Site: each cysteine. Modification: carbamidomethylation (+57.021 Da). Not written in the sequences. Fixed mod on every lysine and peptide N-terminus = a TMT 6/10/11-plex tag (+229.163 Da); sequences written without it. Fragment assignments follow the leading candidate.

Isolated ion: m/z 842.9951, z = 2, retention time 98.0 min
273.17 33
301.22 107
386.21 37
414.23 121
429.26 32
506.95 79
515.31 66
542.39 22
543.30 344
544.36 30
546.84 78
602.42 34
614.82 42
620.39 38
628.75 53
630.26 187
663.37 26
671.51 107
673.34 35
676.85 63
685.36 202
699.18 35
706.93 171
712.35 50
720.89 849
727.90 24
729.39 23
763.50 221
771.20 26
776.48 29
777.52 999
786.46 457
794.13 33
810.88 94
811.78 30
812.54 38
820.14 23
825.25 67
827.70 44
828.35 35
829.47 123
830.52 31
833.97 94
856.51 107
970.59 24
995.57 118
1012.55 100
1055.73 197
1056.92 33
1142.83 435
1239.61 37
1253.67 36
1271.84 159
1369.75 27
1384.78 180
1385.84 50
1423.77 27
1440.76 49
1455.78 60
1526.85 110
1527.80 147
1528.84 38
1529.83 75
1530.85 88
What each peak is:
m/z 429.26: y4
m/z 673.34: y6 +PF
m/z 829.47: y7 +R
m/z 1055.73: y9 +PE
m/z 1142.83: y10 +S
m/z 1271.84: y11 +E
m/z 1384.78: y12 +L
m/z 301.22: b1 +A
m/z 414.23: b2 +L
m/z 543.30: b3 +E
m/z 630.26: b4 +S
m/z 856.51: b6 +PE
m/z 1012.55: b7 +R
m/z 1369.75: b10 +PFL
m/z 685.36: b10 2+
m/z 1440.76: b11 +A
m/z 720.89: b11 2+
m/z 777.52: b12 2+ +I
m/z 812.54: y7-NH3
m/z 1253.67: y11-H2O
m/z 995.57: b7-NH3
m/z 1239.61: b9-NH3
m/z 1423.77: b11-NH3
m/z 273.17: a1
m/z 386.21: a2
m/z 515.31: a3
m/z 602.42: a4
m/z 833.97: prec-H2O 2+
m/z 544.36: b3 isotope
m/z 830.52: y7 isotope
m/z 1056.92: y9 isotope
m/z 1385.84: y12 isotope
Peptide: ALESPERPFLAIL
Reliability: secure
Modifications: only the fixed ones; Formula: C76[13C]4H130N17[15N]O21; Calculated mass: 1683.9762 Da; Mass error: -0.4 ppm; Backbone bonds with an ion: 10 of 12; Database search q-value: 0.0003; From protein: Phosphoglycerate kinase 1 (PGK1, P00558); Measured neutral mass: 1683.976 Da; Cleavage: one end was not made by the enzyme

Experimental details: Sample from Homo sapiens. BALF supernatant filtered, concentrated, albumin/IgG depleted, acetone precipitated, FASP trypsin digestion, TMT 10-plex labelling, pooled, C18 StageTip high-pH fractionation (10 fractions); nanoLC C18, Orbitrap Fusion Lumos, positive DDA SPS-MS3. Conditions of this sample: material: bronchoalveolar lavage fluid supernatant; mixed groups: active TB pretreatment and end of treatment in one TMT set; extract: albumin and IgG depleted, C18 StageTip fractionated peptides; fraction: fraction 5. Digestion enzyme: trypsin. Recorded with CID fragmentation (instrument: Orbitrap Fusion Lumos). Fragment masses are of low resolution, good to about 0.5 m/z.